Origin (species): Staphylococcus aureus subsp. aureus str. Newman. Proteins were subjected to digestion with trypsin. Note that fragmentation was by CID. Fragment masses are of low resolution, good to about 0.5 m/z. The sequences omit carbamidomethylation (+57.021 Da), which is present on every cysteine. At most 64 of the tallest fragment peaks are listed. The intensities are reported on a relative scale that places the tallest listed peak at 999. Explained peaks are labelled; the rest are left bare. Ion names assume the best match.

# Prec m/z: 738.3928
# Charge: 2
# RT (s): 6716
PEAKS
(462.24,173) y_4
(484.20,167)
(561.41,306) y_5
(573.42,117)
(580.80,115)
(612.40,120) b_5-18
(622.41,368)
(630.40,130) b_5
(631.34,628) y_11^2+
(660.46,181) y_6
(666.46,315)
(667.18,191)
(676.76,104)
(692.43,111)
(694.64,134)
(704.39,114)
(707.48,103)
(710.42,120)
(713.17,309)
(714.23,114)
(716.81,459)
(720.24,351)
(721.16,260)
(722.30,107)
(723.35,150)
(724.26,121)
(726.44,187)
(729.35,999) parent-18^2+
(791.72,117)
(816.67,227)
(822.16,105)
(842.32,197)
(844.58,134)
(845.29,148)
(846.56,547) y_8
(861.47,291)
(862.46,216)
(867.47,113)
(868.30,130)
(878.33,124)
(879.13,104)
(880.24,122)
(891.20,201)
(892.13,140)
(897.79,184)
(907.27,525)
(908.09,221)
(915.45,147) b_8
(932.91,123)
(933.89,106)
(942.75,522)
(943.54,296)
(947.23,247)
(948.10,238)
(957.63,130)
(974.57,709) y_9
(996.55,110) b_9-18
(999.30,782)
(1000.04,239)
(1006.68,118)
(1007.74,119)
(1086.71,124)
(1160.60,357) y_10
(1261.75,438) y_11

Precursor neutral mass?
It is 1474.771 Da, since (m/z − 1.00728) × 2 gives that value.

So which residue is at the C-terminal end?
K, lysine.

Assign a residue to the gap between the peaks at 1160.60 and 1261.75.
Gap of 101.15 observed, consistent with residue mass 101.05 for threonine (T).

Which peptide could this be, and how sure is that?
* TLTWQDAVVDLSK, probability 99%

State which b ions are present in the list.
b5 and b8.